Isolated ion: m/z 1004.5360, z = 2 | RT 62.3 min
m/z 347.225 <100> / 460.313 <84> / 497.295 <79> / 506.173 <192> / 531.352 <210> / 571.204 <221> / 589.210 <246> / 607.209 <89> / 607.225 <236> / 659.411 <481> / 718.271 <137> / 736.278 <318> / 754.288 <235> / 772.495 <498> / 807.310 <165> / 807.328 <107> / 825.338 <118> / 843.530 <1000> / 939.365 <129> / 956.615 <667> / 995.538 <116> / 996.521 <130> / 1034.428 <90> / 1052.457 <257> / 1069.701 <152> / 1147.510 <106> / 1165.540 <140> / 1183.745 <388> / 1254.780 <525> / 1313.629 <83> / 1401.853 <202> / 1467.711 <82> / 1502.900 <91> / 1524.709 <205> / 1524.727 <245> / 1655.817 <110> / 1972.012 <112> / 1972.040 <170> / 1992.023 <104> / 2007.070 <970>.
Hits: {"SDSN(deam)TTFANLIALQALTVK": 0.90}
PTMs: deamidation on N4
Formula: C88H146N22O31
Calculated mass: 2007.0524 Da
Matched intensity: 68%
Bonds covered: 12 of 18
Measured neutral mass: 2007.057 Da
Order not shown by the fragments: S1-T5, T17-K19
Peak labels: y3 = 347.225, y4 = 460.313, b5 = 506.173, y5 = 531.352, b6-H2O = 589.210, b6 = 607.225, y6 = 659.411, b7-H2O = 736.278, b7 = 754.288, y7 = 772.495, b8-H2O = 807.310, b8 = 825.338, y8 = 843.530, b9 = 939.365, y9 = 956.615, precursor-H2O^2 = 995.538, b10 = 1052.457, y10 = 1069.701, b11 = 1165.540, y11 = 1183.745, y12 = 1254.780, y13 = 1401.853, y14 = 1502.900

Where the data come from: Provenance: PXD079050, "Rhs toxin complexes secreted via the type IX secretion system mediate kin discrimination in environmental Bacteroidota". organism=Chryseobacterium nematophagum. Conditions of this sample: material: culture supernatant (secreted proteins); genotype: wild type; time: overnight culture; extract: TCA precipitation. Enzyme: trypsin. Mass spectrometer: timsTOF HT.